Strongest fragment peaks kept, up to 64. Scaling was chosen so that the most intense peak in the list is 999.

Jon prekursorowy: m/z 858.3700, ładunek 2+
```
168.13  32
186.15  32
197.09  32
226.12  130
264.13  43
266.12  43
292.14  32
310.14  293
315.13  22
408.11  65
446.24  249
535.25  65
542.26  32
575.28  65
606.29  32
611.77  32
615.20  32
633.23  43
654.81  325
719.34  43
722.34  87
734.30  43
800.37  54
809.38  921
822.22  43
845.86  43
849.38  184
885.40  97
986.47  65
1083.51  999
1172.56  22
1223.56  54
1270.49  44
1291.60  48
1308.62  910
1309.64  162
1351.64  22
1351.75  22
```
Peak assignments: 446.24 is y4, 575.28 is y5 +E, 722.34 is y6 +F, 885.40 is y7 +Y, 986.47 is y8 +T, 1083.51 is y9 +P, 542.26 is y9++, 606.29 is y10++ +Q, 1308.62 is y11 +P, 654.81 is y11++, 719.34 is y12++ +E, 408.11 is b3 +T[Phospho]PE, 633.23 is b5 +PQ, 1270.49 is b10, 1291.60 is y11-NH3, 310.14 is b3-H3PO4, 535.25 is b5-H3PO4, 809.38 is parent-H3PO4++, 849.38 is parent-H2O++, 226.12 is int PQ
First choice: T[Phospho]PEPQPTYFEPSSR
Confidence: 0.99
Next best: none close
Modified residues: phosphorylation on T1 | Monoisotopic mass: 1714.7240 Da | Mass error: +0.9 ppm | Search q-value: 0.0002

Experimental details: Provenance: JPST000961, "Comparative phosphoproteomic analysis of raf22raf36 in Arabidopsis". This one is from Arabidopsis thaliana. The enzyme used for digestion was trypsin. Data acquired on TripleTOF 5600.